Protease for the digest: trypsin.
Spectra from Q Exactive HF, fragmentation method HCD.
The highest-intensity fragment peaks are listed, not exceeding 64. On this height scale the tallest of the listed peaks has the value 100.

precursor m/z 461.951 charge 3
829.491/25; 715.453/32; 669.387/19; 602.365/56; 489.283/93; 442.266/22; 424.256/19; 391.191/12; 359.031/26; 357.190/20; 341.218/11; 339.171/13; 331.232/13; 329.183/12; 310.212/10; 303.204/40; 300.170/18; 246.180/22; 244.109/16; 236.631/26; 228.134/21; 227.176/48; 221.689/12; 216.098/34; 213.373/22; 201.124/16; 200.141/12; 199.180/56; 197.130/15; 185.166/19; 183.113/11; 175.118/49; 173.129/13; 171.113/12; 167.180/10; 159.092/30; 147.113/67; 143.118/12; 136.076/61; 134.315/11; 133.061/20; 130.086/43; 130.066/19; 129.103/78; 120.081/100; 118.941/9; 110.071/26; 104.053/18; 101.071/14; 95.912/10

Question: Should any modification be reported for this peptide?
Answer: None to report.

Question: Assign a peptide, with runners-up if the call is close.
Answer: ILSQLNLLWGVK
Conf.: 99%

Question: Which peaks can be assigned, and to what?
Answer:
489.283  y4
129.103  y1-H2O
147.113  y1
199.180  a2
602.365  y5
227.176  b2
130.086  y1-NH3
303.204  y3
216.098  int. SQ
715.453  y6
159.092  immonium W
236.631  y4-NH3^2+
829.491  y7
246.180  y2
442.266  b4
228.134  int. LN
357.190  int. LWG
424.256  b4-H2O
669.387  b6
300.170  int. LW
201.124  int. LS
244.109  int. WG
101.071  immonium Q
173.129  int. LS-CO
200.141  int. LN-CO
329.183  int. LSQ
341.218  int. LNL
183.113  int. LS-H2O

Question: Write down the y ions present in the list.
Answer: y1, y2, y3, y4, y5, y6 and y7.

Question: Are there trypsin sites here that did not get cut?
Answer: Zero.

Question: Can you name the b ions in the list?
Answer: b2, b4 and b6.